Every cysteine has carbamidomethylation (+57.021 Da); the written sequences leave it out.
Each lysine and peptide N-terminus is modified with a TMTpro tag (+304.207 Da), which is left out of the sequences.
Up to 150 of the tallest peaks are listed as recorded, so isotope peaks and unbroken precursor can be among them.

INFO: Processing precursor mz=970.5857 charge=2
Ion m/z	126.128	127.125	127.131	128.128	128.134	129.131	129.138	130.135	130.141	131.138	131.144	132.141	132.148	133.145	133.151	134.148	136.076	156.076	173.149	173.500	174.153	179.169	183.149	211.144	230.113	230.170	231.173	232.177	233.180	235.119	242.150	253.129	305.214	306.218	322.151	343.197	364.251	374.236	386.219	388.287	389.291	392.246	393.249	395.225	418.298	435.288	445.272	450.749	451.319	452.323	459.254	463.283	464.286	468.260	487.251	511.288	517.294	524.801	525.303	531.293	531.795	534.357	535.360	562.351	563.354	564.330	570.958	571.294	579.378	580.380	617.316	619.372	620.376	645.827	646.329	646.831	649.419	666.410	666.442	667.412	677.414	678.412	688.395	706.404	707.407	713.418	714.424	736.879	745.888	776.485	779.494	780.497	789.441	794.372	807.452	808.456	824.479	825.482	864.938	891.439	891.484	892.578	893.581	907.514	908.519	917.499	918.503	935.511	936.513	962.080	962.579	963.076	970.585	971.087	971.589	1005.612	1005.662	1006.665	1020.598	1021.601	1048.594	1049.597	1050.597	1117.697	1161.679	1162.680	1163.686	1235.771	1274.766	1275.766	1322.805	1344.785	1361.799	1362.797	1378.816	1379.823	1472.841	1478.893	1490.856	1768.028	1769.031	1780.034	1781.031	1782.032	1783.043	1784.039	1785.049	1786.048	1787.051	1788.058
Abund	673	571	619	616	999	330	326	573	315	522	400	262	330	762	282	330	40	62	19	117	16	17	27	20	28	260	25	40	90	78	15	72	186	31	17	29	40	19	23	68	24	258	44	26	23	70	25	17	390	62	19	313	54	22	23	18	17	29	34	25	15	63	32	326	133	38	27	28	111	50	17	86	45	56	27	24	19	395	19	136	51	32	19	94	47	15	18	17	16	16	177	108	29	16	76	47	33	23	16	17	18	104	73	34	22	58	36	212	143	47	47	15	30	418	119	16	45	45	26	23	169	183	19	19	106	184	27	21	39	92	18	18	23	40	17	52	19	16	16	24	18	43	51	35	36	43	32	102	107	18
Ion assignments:
  451.319 y1
  579.378 y2
  666.410 y3
  779.494 y4
  892.578 y5
  1005.662 y6
  1378.816 y10
  392.246 b1
  463.283 b2
  562.351 b3
  619.372 b4
  706.404 b5
  807.452 b6
  935.511 b7
  1048.594 b8
  1161.679 b9
  1274.766 b10
  1361.799 b11
  445.272 b2-H2O
  688.395 b5-H2O
  789.441 b6-H2O
  917.499 b7-H2O
  364.251 a1
  435.288 a2
  534.357 a3
  678.412 a5
  907.514 a7
  1020.598 a8
  962.080 prec-NH3^2+
  970.585 prec^2+
  230.113 int(TQ)
  242.150 int(QL)
  343.197 int(TQL)
  305.214 cleaved tag
  126.128 reporter
  127.125 reporter
  127.131 reporter
  128.128 reporter
  128.134 reporter
  129.131 reporter
  129.138 reporter
  130.135 reporter
  130.141 reporter
  131.138 reporter
  131.144 reporter
  132.141 reporter
  132.148 reporter
  133.145 reporter
  133.151 reporter
  134.148 reporter
  306.218 cleaved tag isotope
  393.249 b1 isotope
  452.323 y1 isotope
  464.286 b2 isotope
  535.360 a3 isotope
  563.354 b3 isotope
  580.380 y2 isotope
  620.376 b4 isotope
  667.412 y3 isotope
  707.407 b5 isotope
  780.497 y4 isotope
  808.456 b6 isotope
  893.581 y5 isotope
  908.519 a7 isotope
  918.503 b7-H2O isotope
  936.513 b7 isotope
  962.579 prec-NH3^2+ isotope
  963.076 prec-NH3^2+ 2nd isotope
  1006.665 y6 isotope
  1021.601 a8 isotope
  1049.597 b8 isotope
  1050.597 b8 2nd isotope
Hits: {"SAVGSTQLLLSQK": "confident, 99%"}
PTMs: only the fixed ones | Formula: C73[13C]14H152N18[15N]4O26 | Matched intensity: 79% | Protein match: Disks large-associated protein 3 (Dlgap3, P97838) | Location: 833-845 | Protein's organism: Rattus norvegicus | Observed mass: 1939.157 Da | Residues whose order the peaks leave open: none

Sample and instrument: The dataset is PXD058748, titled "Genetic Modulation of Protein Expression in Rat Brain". The origin of the sample is Rattus norvegicus. Sample details: material: whole brain. Digestion enzyme: trypsin. The measurements used Orbitrap Fusion as the mass spectrometer and HCD for fragmentation.